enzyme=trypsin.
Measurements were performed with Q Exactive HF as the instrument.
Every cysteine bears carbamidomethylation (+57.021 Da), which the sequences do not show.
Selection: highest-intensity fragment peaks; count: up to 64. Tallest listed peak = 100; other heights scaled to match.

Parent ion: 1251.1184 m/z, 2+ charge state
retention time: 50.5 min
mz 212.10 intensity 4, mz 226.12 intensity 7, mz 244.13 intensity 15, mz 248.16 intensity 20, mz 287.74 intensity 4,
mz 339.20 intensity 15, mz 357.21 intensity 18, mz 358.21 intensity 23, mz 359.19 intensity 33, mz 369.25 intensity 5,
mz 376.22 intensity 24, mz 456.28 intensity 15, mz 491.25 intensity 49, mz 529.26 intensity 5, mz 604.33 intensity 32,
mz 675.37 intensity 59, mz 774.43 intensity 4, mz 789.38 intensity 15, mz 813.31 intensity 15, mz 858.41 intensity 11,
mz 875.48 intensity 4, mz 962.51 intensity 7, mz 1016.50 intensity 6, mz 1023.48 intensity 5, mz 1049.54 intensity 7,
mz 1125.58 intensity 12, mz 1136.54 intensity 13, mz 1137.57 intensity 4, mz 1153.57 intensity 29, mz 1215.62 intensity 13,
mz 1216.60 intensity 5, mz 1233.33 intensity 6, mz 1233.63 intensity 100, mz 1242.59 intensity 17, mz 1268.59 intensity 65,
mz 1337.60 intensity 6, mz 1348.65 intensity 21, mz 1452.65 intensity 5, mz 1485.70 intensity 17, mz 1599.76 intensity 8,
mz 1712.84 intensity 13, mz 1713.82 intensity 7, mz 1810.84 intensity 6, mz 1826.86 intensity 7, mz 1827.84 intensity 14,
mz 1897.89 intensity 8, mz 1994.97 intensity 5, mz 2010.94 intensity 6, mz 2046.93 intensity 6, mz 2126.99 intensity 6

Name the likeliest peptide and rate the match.
DKLVSMDLNHDP(+15.99)ASSTVALDQTK
Estimated probability: 99%

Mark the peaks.
226.12 -> b2-H2O; 244.13 -> b2; 248.16 -> y2; 339.20 -> b3-H2O; 357.21 -> b3; 358.21 -> y3-H2O; 359.19 -> y3-NH3; 376.22 -> y3; 456.28 -> b4; 491.25 -> y4; 604.33 -> y5; 675.37 -> y6; 774.43 -> y7; 789.38 -> b7; 875.48 -> y8; 962.51 -> y9; 1016.50 -> b9; 1023.48 -> y19^2; 1049.54 -> y10; 1136.54 -> b10-NH3; 1153.57 -> b10; 1215.62 -> y12-H2O; 1216.60 -> y12-NH3; 1233.63 -> y12; 1242.59 -> precursor-NH3^2; 1268.59 -> b11; 1348.65 -> y13; 1485.70 -> y14; 1599.76 -> y15; 1712.84 -> y16; 1810.84 -> y17-NH3; 1826.86 -> b17; 1827.84 -> y17; 1897.89 -> b18; 2126.99 -> y20-H2O

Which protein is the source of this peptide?
Glyceraldehyde-3-phosphate dehydrogenase (SAMN04488557_0847, A0A1I7MZG2, Hyphomicrobium facile), residues 280 to 302.

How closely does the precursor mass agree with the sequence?
Taking 1251.1130 as the calculated m/z, the error equals +4.3 ppm.

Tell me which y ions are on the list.
y2, y3, y4, y5, y6, y7, y8, y9, y10, y12, y13, y14, y15, y16, y17 and y19.